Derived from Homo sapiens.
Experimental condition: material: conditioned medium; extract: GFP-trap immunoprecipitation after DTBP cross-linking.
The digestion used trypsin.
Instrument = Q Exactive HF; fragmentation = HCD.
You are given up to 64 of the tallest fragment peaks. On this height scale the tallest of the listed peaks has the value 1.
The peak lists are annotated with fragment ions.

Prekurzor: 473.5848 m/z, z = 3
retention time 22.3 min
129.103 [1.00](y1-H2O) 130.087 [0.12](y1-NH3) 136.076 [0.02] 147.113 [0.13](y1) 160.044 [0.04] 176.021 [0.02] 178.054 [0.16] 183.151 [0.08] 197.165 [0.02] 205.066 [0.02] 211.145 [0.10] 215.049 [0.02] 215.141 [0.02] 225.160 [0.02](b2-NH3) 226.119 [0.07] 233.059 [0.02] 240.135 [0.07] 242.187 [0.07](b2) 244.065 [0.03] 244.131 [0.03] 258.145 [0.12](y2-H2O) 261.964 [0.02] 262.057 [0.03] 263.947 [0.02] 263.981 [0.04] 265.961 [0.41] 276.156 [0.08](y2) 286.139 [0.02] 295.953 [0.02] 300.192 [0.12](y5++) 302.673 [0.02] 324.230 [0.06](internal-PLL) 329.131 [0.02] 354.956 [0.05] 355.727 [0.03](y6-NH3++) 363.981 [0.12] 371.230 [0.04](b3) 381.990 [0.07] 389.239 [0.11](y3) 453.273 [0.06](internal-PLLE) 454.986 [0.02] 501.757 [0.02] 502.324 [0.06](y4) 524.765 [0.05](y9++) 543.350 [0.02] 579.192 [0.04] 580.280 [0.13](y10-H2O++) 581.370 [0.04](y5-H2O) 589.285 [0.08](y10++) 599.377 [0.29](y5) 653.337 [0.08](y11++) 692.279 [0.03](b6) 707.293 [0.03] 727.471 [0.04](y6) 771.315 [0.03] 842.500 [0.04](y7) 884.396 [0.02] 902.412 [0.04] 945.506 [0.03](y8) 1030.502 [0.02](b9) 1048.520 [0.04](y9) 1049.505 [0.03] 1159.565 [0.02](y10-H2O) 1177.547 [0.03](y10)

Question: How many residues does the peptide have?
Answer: The peptide is 12 residues long.

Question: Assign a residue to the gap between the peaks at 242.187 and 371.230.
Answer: Subtraction gives 129.043, which matches the residue mass of glutamate (E) (129.043).

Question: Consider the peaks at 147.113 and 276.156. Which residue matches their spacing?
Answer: It works out to 129.043, which fits glutamate (E) (residue mass 129.043).

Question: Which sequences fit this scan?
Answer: LKECCDKPLLEK (0.99)

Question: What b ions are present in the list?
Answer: b2, b3, b6 and b9.

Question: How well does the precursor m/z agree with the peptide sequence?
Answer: The calculated m/z comes out at 473.5842, for an error of +1.2 ppm.